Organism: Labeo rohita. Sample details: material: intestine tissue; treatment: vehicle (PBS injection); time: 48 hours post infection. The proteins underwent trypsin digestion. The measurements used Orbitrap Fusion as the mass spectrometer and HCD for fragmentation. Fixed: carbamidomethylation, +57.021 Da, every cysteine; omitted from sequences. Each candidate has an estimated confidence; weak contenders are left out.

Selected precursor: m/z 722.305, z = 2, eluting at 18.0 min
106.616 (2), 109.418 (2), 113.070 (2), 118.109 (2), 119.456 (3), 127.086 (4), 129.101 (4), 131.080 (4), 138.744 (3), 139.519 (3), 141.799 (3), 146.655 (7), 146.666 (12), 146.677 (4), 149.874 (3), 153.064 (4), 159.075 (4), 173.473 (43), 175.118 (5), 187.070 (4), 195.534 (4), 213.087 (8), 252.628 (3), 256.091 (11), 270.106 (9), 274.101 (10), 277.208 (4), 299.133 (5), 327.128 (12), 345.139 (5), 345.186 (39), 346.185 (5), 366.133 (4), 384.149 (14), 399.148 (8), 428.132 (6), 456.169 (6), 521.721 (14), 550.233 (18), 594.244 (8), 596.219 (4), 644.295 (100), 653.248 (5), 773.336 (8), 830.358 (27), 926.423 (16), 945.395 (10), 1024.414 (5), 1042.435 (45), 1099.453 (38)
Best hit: NTEGSYLCSCPR
Probability: 0.75
Other candidates: -
What each peak is:
175.12 y1
256.09 internal EGS-H2O
274.10 internal EGS
327.13 b3-H2O
345.14 b3
384.15 b4-H2O
521.72 y8++
550.23 y9++
1024.41 y8-H2O
1042.44 y8
1099.45 y9